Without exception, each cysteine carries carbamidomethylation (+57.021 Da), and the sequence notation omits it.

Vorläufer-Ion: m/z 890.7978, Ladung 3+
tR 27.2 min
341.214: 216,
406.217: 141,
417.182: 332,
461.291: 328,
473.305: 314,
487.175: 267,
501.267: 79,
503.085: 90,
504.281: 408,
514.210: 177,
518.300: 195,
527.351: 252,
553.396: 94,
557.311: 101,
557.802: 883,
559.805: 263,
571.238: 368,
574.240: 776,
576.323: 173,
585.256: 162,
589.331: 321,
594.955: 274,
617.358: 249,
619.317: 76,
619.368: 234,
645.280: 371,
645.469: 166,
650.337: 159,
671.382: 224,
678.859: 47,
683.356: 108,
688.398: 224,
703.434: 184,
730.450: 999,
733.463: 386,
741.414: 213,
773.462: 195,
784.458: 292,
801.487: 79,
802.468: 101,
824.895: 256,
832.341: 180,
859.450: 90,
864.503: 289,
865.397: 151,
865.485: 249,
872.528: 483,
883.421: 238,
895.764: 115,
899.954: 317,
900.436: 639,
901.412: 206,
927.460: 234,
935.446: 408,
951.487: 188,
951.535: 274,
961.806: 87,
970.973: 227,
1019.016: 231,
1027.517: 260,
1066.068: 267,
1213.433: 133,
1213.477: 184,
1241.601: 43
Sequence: LVQYLLAAPTEDGGQYSMFLNLVK 99%
Modifications: none; Cleavages seen: 13 of 23; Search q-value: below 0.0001; Protein match: Cysteine proteinase 1, mitochondrial (LAP3, Q01532); Protein positions: 159-182; Precursor neutral mass: 2669.372 Da; Residues whose order the peaks leave open: L1-Q3, P9-D12, G14-Q15, F19-L20, N21-K24
Assigned peaks:
341.214 b3
473.305 y4
504.281 b4
518.300 int(QYLL)
557.802 y9^2
617.358 b5
650.337 y11^2
678.859 y12^2
730.450 b6
733.463 y6
784.458 b7-17
801.487 b7
864.503 y7
872.528 b8
935.446 y17^2
951.535 y8
970.973 y18^2
1019.016 y19-17^2
1027.517 y19^2

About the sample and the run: The sample analysed here came from Saccharomyces cerevisiae. Conditions of this sample: strain: BY4741; material: isolated vacuoles; genotype: vps35 deletion; time: stationary phase. The enzyme used for digestion was trypsin. Measurements were performed with timsTOF Pro as the instrument.